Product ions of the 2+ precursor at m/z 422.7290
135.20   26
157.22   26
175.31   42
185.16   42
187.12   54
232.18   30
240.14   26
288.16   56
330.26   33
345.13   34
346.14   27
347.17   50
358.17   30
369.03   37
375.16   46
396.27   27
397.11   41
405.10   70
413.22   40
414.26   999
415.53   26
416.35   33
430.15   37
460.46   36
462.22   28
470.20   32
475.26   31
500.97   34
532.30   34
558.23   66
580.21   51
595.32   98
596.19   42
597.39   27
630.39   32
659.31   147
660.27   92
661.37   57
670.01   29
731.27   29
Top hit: LAQYESK[Label:13C(6)] (very high)
Modifications: a heavy SILAC label on K7
Elemental formula: C31[13C]6H59N9O13
Explained intensity: 7%
Neutral mass: 843.443 Da
Order not fixed by the main ion series: Y4-E5, S6-K7
Explained peaks: 240.14 y2 +SK[Label:13C(6)], 532.30 y4 +YE, 731.27 y6 +AQ, 185.16 b2 +LA, 135.20 y1-H2O, 157.22 a2

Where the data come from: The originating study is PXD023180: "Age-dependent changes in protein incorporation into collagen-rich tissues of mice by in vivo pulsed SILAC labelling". The biological source of the sample is Mus musculus. Experimental condition: treatment: pulsed SILAC heavy lysine diet. The digesting enzyme was trypsin. The spectra were recorded with CID fragmentation. Expect fragment mass errors of up to 0.5 m/z.